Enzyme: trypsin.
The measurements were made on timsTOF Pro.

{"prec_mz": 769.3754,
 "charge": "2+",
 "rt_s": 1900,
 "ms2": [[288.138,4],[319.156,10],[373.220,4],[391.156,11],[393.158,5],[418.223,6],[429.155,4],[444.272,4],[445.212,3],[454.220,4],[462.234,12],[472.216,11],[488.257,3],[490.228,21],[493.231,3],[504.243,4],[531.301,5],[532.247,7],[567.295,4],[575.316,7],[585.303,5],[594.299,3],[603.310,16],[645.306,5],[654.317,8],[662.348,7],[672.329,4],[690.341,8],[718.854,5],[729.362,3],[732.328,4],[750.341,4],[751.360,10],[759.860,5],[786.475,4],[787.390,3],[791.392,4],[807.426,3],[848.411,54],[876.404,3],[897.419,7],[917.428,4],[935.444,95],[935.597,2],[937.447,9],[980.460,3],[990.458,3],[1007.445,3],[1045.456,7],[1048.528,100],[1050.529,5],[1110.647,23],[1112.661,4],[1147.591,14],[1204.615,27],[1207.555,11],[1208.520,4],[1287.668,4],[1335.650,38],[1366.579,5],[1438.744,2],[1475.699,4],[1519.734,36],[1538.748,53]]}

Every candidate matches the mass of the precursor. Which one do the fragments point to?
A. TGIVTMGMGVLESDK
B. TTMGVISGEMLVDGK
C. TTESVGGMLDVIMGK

The answer is B, TTMGVISGEMLVDGK.

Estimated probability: 0.99
Ion assignments:
1048.528 y10
935.444 y9
848.411 y8
1335.650 y13
1204.615 y12
490.228 b5
603.310 b6
1147.591 y11
462.234 a5
391.156 b4
472.216 b5-H2O
319.156 y3
690.341 b7
662.348 y6
575.316 a6
418.223 y4
585.303 b6-H2O
718.854 y14²⁺
791.392 y7
917.428 y9-H2O
672.329 b7-H2O
594.299 y12-NH3²⁺
876.404 b9
729.362 b8-H2O
1007.445 b10